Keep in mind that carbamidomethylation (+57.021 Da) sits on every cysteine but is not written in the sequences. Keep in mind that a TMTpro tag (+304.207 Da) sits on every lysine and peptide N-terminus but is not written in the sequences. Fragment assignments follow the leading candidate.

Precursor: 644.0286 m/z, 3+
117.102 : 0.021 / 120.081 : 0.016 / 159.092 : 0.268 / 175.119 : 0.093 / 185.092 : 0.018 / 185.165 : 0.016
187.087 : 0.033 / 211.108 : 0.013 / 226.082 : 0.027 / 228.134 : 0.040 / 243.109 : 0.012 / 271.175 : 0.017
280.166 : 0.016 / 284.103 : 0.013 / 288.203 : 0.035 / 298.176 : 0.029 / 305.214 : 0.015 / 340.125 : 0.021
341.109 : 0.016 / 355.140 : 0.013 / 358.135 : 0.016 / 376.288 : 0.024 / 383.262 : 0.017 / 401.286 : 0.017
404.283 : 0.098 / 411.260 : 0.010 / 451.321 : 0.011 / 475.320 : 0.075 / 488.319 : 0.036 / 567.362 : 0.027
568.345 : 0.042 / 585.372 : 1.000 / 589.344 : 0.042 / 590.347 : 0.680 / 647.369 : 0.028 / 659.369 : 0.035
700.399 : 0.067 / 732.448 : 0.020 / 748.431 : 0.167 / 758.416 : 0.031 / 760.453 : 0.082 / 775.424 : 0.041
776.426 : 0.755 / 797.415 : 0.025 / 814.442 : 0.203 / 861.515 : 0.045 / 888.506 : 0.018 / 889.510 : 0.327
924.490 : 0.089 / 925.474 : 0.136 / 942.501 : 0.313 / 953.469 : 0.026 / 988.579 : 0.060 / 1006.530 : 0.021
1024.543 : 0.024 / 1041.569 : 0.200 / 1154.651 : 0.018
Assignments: [(175.119, "y1 +R"), (288.203, "y2 +L"), (401.286, "y3 +L"), (488.319, "y4 +S"), (585.372, "y5 +P"), (700.399, "y6 +D"), (814.442, "y7 +N"), (942.501, "y8 +Q"), (1041.569, "y9 +V"), (1154.651, "y10 +L"), (404.283, "b1 +V"), (475.320, "b2 +A"), (590.347, "b3 +D"), (776.426, "b4 +W"), (889.510, "b5 +L"), (988.579, "b6 +V"), (271.175, "y2-NH3"), (567.362, "y5-H2O"), (568.345, "y5-NH3"), (797.415, "y7-NH3"), (924.490, "y8-H2O"), (925.474, "y8-NH3"), (1024.543, "y9-NH3"), (758.416, "b4-H2O"), (376.288, "a1"), (748.431, "a4"), (861.515, "a5"), (185.092, "internal PS"), (228.134, "internal VQ"), (243.109, "internal QN"), (280.166, "internal PSL-H2O"), (298.176, "internal PSL"), (358.135, "internal QND"), (411.260, "internal PSLL"), (159.092, "Imm-W"), (305.214, "whole tag")]
Match: VADWLVQNDPSLLR
Confidence: confident
Modifications: only the fixed ones
Molecular formula: C81[13C]7H141N21[15N]2O25
Calculated monoisotopic mass: 1929.0645 Da
Precursor error: -0.2 ppm
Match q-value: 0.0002
Protein: Centrosomal protein 170B (Cep170b, D4A1G8)
Organism: Rattus norvegicus
Stretches of unproven order: none

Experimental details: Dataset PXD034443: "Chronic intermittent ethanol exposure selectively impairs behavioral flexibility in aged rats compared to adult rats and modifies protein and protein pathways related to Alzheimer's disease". Source species: Rattus norvegicus. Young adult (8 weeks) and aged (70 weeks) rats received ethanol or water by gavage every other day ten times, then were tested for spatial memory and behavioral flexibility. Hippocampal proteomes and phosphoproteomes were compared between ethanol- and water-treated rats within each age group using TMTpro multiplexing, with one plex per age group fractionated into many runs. Sample conditions: material: hippocampus; time: aged (70 weeks old at start); tmt mix: ethanol gavage and water gavage rats; fraction: 8. The enzyme used for digestion was trypsin. MS used: Q Exactive HF.